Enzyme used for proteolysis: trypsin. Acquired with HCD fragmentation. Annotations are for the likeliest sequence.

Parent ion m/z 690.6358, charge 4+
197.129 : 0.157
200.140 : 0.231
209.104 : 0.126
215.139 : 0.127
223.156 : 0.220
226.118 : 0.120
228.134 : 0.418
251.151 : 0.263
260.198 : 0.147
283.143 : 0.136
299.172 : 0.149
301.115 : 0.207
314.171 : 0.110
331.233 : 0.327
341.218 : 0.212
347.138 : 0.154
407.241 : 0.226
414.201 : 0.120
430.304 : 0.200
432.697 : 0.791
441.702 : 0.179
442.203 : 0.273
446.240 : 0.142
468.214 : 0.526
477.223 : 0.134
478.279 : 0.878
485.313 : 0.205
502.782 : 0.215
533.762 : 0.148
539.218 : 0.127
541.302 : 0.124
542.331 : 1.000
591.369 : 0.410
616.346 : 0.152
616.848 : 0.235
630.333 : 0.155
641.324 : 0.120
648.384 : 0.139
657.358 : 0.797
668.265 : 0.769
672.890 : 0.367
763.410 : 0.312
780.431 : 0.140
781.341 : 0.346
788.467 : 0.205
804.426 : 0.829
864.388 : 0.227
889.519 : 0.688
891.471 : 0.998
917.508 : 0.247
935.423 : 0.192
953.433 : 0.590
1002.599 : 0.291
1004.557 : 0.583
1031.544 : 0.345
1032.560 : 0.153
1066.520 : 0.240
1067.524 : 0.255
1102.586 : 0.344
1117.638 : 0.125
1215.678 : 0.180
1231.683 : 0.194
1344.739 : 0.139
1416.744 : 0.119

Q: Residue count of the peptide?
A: Peptide length = 26 residues.

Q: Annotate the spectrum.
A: 260.198 -> y2; 485.313 -> y4; 542.331 -> y5; 657.358 -> y6; 804.426 -> y7; 917.508 -> y8; 1031.544 -> y9; 1102.586 -> y10; 1215.678 -> y11; 251.151 -> b2; 407.241 -> b4; 478.279 -> b5; 591.369 -> b6; 648.384 -> b7; 763.410 -> b8; 891.471 -> b9; 446.240 -> b9(2+); 1004.557 -> b10; 502.782 -> b10(2+); 1117.638 -> b11; 1231.683 -> b12; 616.346 -> b12(2+); 672.890 -> b13(2+); 223.156 -> a2; 200.140 -> internal LN-CO; 226.118 -> internal PQ; 228.134 -> internal LN; 283.143 -> internal GPQ; 299.172 -> internal NLA; 301.115 -> internal GDQ; 314.171 -> internal LAE; 341.218 -> internal ILN; 414.201 -> internal IGDQ

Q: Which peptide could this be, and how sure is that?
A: HIGVAIGDQILNLAEIANLFDGPQLK (confident)
Looks chimeric with: HADASGELTALLTNMLVAIK/3 at m/z 690.04, with 209.104 -> b2; 331.233 -> y3; 430.304 -> y4; 668.265 -> b7; 788.467 -> y7; 889.519 -> y8; 953.433 -> b10; 1002.599 -> y9; 1066.520 -> b11